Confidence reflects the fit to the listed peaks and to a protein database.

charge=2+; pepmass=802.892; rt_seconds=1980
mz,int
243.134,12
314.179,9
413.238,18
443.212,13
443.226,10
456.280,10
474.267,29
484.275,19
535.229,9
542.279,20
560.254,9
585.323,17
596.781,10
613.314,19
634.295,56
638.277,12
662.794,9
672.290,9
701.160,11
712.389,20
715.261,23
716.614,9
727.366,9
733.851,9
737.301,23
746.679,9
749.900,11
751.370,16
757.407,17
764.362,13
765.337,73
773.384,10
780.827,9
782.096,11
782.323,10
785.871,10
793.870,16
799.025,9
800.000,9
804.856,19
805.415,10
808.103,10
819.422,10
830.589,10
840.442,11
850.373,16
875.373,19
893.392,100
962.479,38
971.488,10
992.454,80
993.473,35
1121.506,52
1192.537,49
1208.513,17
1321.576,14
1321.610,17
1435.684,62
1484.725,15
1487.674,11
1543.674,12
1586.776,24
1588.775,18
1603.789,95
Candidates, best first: {"AVLEAEVQMC(cam)GELR": 0.99}
Modifications: carbamidomethylation on C10 | Intensity explained: 46% | Bonds covered: 8 of 13 | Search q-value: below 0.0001 | Taxon: Escherichia coli | Precursor neutral mass: 1603.769 Da | Order taken from the database: A1-L3, G11-R14
Matched peaks: 243.134 is int(LE) | 413.238 is b4 | 443.212 is int(LEAE) | 456.280 is a5 | 474.267 is y4 | 484.275 is b5 | 585.323 is a6 | 596.781 is y10²⁺ | 613.314 is b6 | 634.295 is y5 | 712.389 is b7 | 765.337 is y6 | 840.442 is b8 | 875.373 is y7-H2O | 893.392 is y7 | 971.488 is b9 | 992.454 is y8 | 1121.506 is y9 | 1192.537 is y10 | 1321.576 is y11

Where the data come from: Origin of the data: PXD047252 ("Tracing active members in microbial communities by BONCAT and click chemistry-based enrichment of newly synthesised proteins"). Species listed for the study: Saccharomyces cerevisiae and Escherichia coli str. K-12 substr. W3110. The sample: extract: newly synthesised protein eluate (amino acid-blocked streptavidin beads). Proteins were digested with trypsin. Data were collected on Bruker Daltonics timsTOF series.